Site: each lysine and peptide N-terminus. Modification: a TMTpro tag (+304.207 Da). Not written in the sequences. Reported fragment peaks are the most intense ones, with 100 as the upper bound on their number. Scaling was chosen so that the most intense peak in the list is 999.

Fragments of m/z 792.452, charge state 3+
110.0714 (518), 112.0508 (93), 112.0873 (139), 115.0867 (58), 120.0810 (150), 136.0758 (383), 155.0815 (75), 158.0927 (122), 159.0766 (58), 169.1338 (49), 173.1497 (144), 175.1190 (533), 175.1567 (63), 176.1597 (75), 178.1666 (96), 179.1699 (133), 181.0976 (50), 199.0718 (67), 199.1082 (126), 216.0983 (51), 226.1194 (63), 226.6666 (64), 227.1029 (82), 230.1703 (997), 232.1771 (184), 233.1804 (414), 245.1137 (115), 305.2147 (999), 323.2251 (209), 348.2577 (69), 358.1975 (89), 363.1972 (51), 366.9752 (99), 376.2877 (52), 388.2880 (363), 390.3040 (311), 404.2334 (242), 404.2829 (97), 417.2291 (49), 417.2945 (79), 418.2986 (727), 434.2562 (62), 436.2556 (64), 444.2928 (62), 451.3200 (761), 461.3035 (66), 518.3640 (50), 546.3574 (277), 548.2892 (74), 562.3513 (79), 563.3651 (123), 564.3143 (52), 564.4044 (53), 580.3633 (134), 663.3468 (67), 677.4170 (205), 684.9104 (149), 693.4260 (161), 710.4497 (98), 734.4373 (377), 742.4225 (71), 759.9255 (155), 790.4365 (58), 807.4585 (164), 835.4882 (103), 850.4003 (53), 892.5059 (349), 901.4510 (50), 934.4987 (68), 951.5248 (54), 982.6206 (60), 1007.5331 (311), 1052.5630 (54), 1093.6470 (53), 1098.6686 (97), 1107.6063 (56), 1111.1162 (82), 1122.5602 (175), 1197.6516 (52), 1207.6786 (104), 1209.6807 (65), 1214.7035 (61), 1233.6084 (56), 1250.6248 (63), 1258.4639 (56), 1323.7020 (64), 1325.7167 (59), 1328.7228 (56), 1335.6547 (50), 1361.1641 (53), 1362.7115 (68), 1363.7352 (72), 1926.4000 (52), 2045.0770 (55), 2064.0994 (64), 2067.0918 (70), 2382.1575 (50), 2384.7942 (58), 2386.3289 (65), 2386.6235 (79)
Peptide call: IQFKQDDGTGPEK
Confidence in the match: 99%
PTMs: only the fixed ones
Formula: C87[13C]21H174N20[15N]6O32
Explained intensity: 38%
Bonds covered: 12 of 12
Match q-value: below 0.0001
Protein: Far upstream element-binding protein 2 (KHSRP, Q92945)
Position in protein: 356-368
Organism: Homo sapiens
Measured neutral mass: 2374.334 Da
Order not fixed by the main ion series: none
Fragment assignments: y1 = 451.3200; y2 = 580.3633; y3 = 677.4170; y4 = 734.4373; y5 = 835.4882; y6 = 892.5059; y7 = 1007.5331; y8 = 1122.5602; y9 = 1250.6248; b1 = 418.2986; b2 = 546.3574; b3 = 693.4260; b4^2 = 563.3651; b6^2 = 684.9104; b7^2 = 742.4225; y2-H2O = 562.3513; a1 = 390.3040; a2 = 518.3640; internal GTG = 216.0983; Imm-F = 120.0810; intact tag = 305.2147

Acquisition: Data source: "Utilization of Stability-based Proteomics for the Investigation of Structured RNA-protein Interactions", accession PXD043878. Biological source: Homo sapiens. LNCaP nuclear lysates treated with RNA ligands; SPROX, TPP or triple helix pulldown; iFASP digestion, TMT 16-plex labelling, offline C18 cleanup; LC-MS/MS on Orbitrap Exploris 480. Conditions of this sample: strain: LNCaP; material: nuclear lysate. The peptides result from digestion with trypsin. Instrument and fragmentation method: Orbitrap Exploris 480, HCD.